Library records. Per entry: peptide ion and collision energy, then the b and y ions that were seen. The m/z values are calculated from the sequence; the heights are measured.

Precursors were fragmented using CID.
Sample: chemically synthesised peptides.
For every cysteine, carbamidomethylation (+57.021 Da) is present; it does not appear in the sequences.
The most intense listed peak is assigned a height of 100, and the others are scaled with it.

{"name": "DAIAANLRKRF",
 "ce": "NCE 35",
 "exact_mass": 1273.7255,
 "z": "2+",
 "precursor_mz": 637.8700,
 "peak_list": [[300.155,3,"b3"],[322.187,1,"y2"],[371.193,2,"b4"],[450.282,5,"y3"],[452.777,1,"y7^2+"],[477.280,2,"b9^2+"],[488.296,3,"y8^2+"],[544.838,2,"y9^2+"],[555.331,16,"b10^2+"],[556.273,22,"b6"],[580.357,100,"y10^2+"],[606.383,3,"y4"],[669.357,1,"b7"],[825.458,4,"b8"],[953.553,6,"b9"]]}

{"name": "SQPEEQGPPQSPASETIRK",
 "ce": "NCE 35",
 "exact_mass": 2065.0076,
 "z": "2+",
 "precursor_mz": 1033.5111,
 "peak_list": [[517.346,3,"y4"],[646.388,2,"y5"],[655.857,2,"y12^2+"],[684.367,1,"y13^2+"],[699.294,1,"b6"],[733.420,3,"y6"],[756.316,3,"b7"],[804.457,5,"y7"],[812.918,8,"y15^2+"],[853.369,5,"b8"],[901.510,14,"y8"],[925.966,100,"y17^2+"],[950.421,2,"b9"],[960.458,3,"b18^2+"],[988.542,10,"y9"],[989.995,4,"y18^2+"],[1078.480,1,"b10"],[1116.601,1,"y10"],[1165.512,3,"b11"],[1213.654,5,"y11"],[1310.706,21,"y12"],[1367.728,18,"y13"],[1495.786,5,"y14"],[1624.829,1,"y15"],[1850.924,2,"y17"]]}

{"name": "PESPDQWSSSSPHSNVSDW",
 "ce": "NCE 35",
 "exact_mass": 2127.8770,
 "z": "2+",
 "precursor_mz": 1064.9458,
 "peak_list": [[314.135,3,"b3"],[526.214,12,"b5"],[620.267,2,"y5"],[654.273,7,"b6"],[707.299,2,"y6"],[738.313,3,"y13^2+"],[802.342,2,"y14^2+"],[812.337,10,"b15^2+"],[840.352,12,"b7"],[844.358,15,"y7"],[861.871,19,"b16^2+"],[905.387,4,"b17^2+"],[908.382,21,"y16^2+"],[927.384,6,"b8"],[941.411,38,"y8"],[951.898,32,"y17^2+"],[962.901,100,"b18^2+"],[1014.416,5,"b9"],[1028.443,17,"y9"],[1101.448,3,"b10"],[1115.475,11,"y10"],[1188.480,9,"b11"],[1202.507,15,"y11"],[1285.533,1,"b12"],[1289.539,29,"y12"],[1422.592,8,"b13"],[1475.619,15,"y13"],[1509.624,5,"b14"],[1603.677,8,"y14"],[1623.667,2,"b15"],[1815.757,5,"y16"],[1902.789,1,"y17"]]}

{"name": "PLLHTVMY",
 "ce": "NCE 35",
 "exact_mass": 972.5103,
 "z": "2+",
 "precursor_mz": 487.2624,
 "peak_list": [[182.081,56,"y1"],[211.144,6,"b2"],[231.147,4,"b4^2+"],[281.671,4,"b5^2+"],[313.122,83,"y2"],[324.228,3,"b3"],[331.205,42,"b6^2+"],[396.725,90,"b7^2+"],[412.190,3,"y3"],[461.287,16,"b4"],[513.238,5,"y4"],[562.335,9,"b5"],[650.297,5,"y5"],[661.403,100,"b6"],[763.381,13,"y6"],[792.444,99,"b7"],[876.465,3,"y7"]]}

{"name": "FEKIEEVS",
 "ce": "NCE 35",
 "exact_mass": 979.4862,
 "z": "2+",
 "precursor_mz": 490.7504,
 "peak_list": [[205.118,5,"y2"],[277.118,11,"b2"],[334.161,3,"y3"],[388.695,6,"b6^2+"],[405.213,4,"b3"],[438.229,100,"b7^2+"],[463.203,2,"y4"],[518.297,3,"b4"],[576.288,2,"y5"],[647.340,8,"b5"],[704.383,18,"y6"],[776.383,30,"b6"],[833.425,1,"y7"],[875.451,34,"b7"]]}

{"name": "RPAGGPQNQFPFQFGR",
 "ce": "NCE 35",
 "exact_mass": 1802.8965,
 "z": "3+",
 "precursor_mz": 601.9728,
 "peak_list": [[232.140,2,"y2"],[254.161,1,"b2"],[325.198,1,"b3"],[332.680,3,"b7^2+"],[376.198,21,"y6^2+"],[379.209,5,"y3"],[382.220,1,"b4"],[389.701,6,"b8^2+"],[439.241,4,"b5"],[449.732,12,"y7^2+"],[453.731,38,"b9^2+"],[507.267,5,"y4"],[513.761,12,"y8^2+"],[527.265,100,"b10^2+"],[570.783,5,"y9^2+"],[575.791,2,"b11^2+"],[649.325,3,"b12^2+"],[654.336,5,"y5"],[664.353,7,"b7"],[683.339,1,"y11^2+"],[713.355,6,"b13^2+"],[751.389,95,"y6"],[778.395,4,"b8"],[786.889,6,"b14^2+"],[815.400,1,"b15^2+"],[898.457,17,"y7"],[906.454,6,"b9"],[1026.516,1,"y8"],[1053.522,10,"b10"]]}